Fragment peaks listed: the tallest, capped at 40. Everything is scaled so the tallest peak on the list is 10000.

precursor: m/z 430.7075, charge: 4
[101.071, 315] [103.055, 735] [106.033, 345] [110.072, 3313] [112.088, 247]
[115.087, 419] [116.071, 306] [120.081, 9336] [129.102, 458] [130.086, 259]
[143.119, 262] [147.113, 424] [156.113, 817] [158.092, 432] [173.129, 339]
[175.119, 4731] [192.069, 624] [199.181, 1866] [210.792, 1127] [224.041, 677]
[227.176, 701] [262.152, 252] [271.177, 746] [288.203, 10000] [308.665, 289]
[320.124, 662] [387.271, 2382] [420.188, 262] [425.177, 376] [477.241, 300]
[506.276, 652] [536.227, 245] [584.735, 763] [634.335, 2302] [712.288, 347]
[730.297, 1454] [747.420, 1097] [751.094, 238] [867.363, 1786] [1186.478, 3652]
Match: EREEGEHFGDFVIR (0.99)
Theoretical neutral mass: 1718.8012 Da | Share of listed intensity explained: 73% | From protein: Sulfite reductase [NADPH] hemoprotein beta-component (cysI, O32213) | Location: 543-556 | Precursor neutral mass: 1718.801 Da
Fragment matches:
[101.071, 315](?) [103.055, 735](?) [106.033, 345](?) [110.072, 3313](imm H) [112.088, 247](imm R-NH3)
[115.087, 419](?) [116.071, 306](?) [120.081, 9336](imm F) [129.102, 458](?) [130.086, 259](?)
[143.119, 262](?) [147.113, 424](?) [156.113, 817](?) [158.092, 432](y1-NH3) [173.129, 339](?)
[175.119, 4731](y1) [192.069, 624](?) [199.181, 1866](?) [210.792, 1127](?) [224.041, 677](?)
[227.176, 701](?) [262.152, 252](?) [271.177, 746](y2-NH3) [288.203, 10000](y2) [308.665, 289](?)
[320.124, 662](internal FGD) [387.271, 2382](y3) [420.188, 262](?) [425.177, 376](b7-H2O 2+) [477.241, 300](?)
[506.276, 652](?) [536.227, 245](b9 2+) [584.735, 763](b10-H2O 2+) [634.335, 2302](?) [712.288, 347](b6-H2O)
[730.297, 1454](b6) [747.420, 1097](?) [751.094, 238](?) [867.363, 1786](b7) [1186.478, 3652](b10)

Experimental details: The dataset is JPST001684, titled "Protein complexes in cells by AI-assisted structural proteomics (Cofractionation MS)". Material from Bacillus subtilis subsp. subtilis str. 168 was analysed. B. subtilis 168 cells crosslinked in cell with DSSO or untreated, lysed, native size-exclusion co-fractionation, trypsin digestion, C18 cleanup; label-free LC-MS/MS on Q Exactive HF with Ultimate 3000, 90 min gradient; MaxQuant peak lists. The sample: strain: 168. Digestion: trypsin.